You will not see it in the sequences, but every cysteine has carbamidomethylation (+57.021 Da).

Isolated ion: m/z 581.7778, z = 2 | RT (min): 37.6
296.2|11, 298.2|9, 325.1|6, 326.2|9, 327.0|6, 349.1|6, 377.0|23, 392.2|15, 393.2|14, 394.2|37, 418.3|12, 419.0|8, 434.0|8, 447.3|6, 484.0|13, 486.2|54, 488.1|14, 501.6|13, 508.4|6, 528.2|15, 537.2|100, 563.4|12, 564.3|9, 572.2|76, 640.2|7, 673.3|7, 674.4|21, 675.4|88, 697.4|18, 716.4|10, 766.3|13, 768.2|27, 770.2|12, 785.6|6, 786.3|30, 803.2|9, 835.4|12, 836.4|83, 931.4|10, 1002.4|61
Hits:
1) GVGYGPGGASGAAAA, fairly confident, 90%
Modifications: none
Formula: C49H75N15O18
Share of listed intensity explained: 18%
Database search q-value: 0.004
Protein match: Major ampullate spidroin 3B variant 1 (MaSp3B1, A0A8X6QY90)
Protein positions: 346-360
Observed mass: 1161.541 Da
Termini: one end was not made by the enzyme
Peak assignments:
a4	349.1
b4	377.0
b5	434.0
y6	447.3
b9	716.4
y11	786.3
b10	803.2
b12	931.4
b13	1002.4

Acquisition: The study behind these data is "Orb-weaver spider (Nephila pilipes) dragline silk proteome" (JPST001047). Source species: Nephila pilipes. Digested with trypsin. The instrument used was LTQ Orbitrap. The fragment scans are low resolution (about ±0.5 m/z).